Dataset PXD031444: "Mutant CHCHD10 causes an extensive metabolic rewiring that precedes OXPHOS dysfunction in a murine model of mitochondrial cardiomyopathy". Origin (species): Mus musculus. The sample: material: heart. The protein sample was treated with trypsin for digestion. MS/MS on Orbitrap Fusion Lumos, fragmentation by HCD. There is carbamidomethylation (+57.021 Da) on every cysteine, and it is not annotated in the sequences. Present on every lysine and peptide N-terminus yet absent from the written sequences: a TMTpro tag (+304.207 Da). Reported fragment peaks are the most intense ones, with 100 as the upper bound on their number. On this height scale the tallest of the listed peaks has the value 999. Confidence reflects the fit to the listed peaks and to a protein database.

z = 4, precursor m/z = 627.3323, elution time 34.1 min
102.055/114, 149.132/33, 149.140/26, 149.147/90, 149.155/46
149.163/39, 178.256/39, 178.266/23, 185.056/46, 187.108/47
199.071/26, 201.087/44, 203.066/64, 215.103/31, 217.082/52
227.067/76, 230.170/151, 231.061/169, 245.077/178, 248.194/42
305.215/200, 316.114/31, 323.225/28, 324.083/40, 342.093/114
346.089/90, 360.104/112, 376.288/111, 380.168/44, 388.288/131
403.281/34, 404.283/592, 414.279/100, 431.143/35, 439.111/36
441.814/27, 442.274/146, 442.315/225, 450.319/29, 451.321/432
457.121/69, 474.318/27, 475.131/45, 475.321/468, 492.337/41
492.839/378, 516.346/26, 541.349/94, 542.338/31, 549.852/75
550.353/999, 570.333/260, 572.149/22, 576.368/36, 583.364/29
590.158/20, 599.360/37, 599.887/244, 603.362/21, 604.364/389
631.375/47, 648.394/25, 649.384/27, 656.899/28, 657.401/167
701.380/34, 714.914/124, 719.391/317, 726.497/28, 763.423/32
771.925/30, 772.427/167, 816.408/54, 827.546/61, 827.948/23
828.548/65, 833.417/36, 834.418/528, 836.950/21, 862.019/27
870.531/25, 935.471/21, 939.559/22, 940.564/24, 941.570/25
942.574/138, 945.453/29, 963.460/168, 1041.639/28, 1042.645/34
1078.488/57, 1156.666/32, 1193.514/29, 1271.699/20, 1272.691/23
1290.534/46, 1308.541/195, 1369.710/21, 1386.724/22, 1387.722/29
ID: VAEDDEDDDVDTKK 99%
Formula: C87[13C]21H175N19[15N]6O41
Backbone bonds with an ion: 13 of 13
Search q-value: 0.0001
Fragment matches: {"immonium E": 102.06, "internal DV-CO": 187.11, "internal DT-H2O": 199.07, "internal AE": 201.09, "internal DD-CO": 203.07, "internal DV": 215.10, "internal DT": 217.08, "internal ED-H2O": 227.07, "internal DD": 231.06, "internal ED": 245.08, "whole tag": 305.22, "internal AED": 316.11, "internal EDD-H2O": 342.09, "internal DDD": 346.09, "internal EDD": 360.10, "a(1)": 376.29, "b(1)": 404.28, "internal AEDD": 431.14, "y(2)++": 442.32, "y(1)": 451.32, "internal DDED": 475.13, "b(2)": 475.32, "y(3)++": 492.84, "y(4)-H2O++": 541.35, "y(4)++": 550.35, "a(3)": 576.37, "y(5)++": 599.89, "b(3)": 604.36, "internal DTK-H2O": 631.38, "y(6)-H2O++": 648.39, "internal DTK": 649.38, "y(6)++": 657.40, "b(4)-H2O": 701.38, "y(7)++": 714.91, "b(4)": 719.39, "y(8)-H2O++": 763.42, "y(8)++": 772.43, "b(5)-H2O": 816.41, "y(9)-H2O++": 827.95, "b(5)": 834.42, "y(9)++": 836.95, "a(6)": 935.47, "b(6)-H2O": 945.45, "b(6)": 963.46, "b(7)": 1078.49, "b(8)": 1193.51, "b(9)-H2O": 1290.53, "b(9)": 1308.54}